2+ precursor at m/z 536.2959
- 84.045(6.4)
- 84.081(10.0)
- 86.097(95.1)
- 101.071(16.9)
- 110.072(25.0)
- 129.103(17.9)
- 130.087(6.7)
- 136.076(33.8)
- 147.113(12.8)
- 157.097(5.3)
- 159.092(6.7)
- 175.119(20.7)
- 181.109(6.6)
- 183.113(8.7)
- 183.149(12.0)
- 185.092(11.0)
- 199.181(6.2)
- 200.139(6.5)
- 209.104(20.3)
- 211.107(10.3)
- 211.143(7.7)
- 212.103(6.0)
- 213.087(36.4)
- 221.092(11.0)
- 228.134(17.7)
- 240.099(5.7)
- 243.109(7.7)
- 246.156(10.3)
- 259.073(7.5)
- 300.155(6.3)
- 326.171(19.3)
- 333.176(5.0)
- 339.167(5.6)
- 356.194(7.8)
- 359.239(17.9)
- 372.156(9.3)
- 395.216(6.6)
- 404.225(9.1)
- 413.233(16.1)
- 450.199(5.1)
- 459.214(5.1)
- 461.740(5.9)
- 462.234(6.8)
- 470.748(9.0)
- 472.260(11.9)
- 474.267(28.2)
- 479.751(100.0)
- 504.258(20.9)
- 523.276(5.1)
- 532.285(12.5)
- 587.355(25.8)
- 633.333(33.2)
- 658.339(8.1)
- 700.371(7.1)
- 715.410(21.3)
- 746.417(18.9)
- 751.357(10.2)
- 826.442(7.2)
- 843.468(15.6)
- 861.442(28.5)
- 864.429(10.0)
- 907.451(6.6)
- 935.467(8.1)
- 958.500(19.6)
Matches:
1. IPDITQTGAR (confidence 99%)
Chemical formula: C45H78N14O16
Mass error: +4.9 ppm
Bonds covered: 8 of 9
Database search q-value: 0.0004
Protein match: Serpin domain-containing protein (PSYICH_LOCUS4499, A0A9P0G8C3)
Species: Psylliodes chrysocephalus
Neutral mass: 1070.577 Da
Order not shown by the fragments: T7-G8
Peak labels: y1 at 175.12; y2 at 246.16; y4 at 404.23; y5 at 532.29; y6 at 633.33; y7 at 746.42; y8 at 861.44; y9 at 958.50; y9++ at 479.75; b2 at 211.14; b3 at 326.17; y9-H2O++ at 470.75; a2 at 183.15; int(PD-CO) at 185.09; int(PD) at 213.09; Imm-Q-NH3 at 84.05; Imm-L/I at 86.10; Imm-Q at 101.07

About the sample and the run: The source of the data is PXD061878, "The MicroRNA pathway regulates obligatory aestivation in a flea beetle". Sample origin: Psylliodes chrysocephalus. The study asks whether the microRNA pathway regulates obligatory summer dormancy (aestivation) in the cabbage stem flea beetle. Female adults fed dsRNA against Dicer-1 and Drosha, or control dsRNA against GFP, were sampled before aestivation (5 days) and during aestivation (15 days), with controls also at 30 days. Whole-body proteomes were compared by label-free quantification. Sample conditions: material: whole body, adult females (pool of 4). The proteins underwent trypsin digestion. Acquisition details: instrument Q Exactive, fragmentation HCD.